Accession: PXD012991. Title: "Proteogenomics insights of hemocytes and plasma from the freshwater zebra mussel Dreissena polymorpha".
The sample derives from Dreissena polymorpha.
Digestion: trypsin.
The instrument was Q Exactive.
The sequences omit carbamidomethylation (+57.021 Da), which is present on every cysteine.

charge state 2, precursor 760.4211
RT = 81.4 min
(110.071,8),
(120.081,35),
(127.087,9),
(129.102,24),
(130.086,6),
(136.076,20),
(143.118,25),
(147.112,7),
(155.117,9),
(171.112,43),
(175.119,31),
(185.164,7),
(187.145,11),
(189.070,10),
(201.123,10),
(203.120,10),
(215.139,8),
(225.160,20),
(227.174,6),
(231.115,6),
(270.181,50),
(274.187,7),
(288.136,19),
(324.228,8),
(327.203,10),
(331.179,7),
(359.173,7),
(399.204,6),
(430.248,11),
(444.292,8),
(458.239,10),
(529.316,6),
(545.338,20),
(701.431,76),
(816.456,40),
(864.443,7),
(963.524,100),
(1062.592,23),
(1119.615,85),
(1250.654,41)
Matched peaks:
y1 +R	175.12
y2 +V	274.19
y4 +GI	444.29
y5 +T	545.34
y7 +GV	701.43
y8 +D	816.46
y9 +F	963.52
y10 +V	1062.59
y11 +G	1119.62
y12 +M	1250.65
b2 +GL	171.11
b3 +V	270.18
b5 +MG	458.24
a2	143.12
a5	430.25
internal MG	189.07
internal VT	201.12
internal VM-28	203.12
internal VM	231.12
internal VMG	288.14
imm F	120.08
Rank 1: GLVMGVFDGVTGIVR [99%]
Molecular formula: C68H114N18O19S | Calculated mass: 1518.8228 Da | Error: +3.2 ppm | Bonds covered: 11 of 14 | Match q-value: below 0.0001 | Protein match: Uncharacterized protein (DPMN_029311, A0A9D4RH05) | Position in protein: 918-932 | Residues the ladder does not order: G1-L2, G9-V10, G12-I13